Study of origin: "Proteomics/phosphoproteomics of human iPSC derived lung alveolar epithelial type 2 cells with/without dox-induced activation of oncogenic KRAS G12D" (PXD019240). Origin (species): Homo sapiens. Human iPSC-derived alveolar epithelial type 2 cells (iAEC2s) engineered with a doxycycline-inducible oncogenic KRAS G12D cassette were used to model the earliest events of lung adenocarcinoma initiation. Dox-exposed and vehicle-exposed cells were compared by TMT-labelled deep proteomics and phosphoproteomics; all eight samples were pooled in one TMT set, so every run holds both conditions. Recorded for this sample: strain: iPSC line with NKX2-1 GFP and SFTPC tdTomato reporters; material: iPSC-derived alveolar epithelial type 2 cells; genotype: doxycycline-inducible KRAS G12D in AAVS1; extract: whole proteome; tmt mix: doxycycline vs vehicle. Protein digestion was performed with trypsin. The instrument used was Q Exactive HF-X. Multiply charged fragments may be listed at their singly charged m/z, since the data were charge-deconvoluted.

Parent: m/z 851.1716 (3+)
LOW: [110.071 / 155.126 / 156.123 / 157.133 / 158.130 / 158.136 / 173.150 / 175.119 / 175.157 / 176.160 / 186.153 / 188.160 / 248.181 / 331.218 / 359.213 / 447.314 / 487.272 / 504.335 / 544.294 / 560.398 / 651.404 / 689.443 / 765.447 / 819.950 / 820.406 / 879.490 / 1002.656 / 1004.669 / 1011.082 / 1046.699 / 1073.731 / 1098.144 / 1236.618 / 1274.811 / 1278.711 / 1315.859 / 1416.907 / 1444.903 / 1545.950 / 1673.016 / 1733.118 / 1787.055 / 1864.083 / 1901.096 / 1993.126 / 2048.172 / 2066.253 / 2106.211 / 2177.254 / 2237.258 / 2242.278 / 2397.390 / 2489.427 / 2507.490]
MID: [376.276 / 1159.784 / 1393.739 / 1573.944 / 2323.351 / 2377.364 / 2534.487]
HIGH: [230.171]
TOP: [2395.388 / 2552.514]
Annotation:
tag ion 230.171
y1 376.276
y2 504.335
y3 651.404
y4 765.447
y5 879.490
b3 1073.731
b5 1315.859
a6 1416.907
b6 1444.903
a7 1545.950
b7 1573.944
b8 1673.016
b9 1787.055
b10 1901.096
b11 2048.172
Best match: (tmt)-K(tmt)K(tmt)ELEEEVNNFQK(tmt)
Certainty: strong
Modifications: a TMT 6/10/11-plex tag on the N-terminus, a TMT 6/10/11-plex tag on K1, a TMT 6/10/11-plex tag on K2 and a TMT 6/10/11-plex tag on K13 | Molecular formula: C103[13C]16H195N23[15N]4O33 | Theoretical neutral mass: 2550.4829 Da | Precursor mass error: +4.0 ppm | Share of listed intensity explained: 17% | Bonds covered: 9 of 12 | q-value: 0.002 | Protein match: Septin-11 (SEPTIN11, Q9NVA2) | Protein positions: 385-397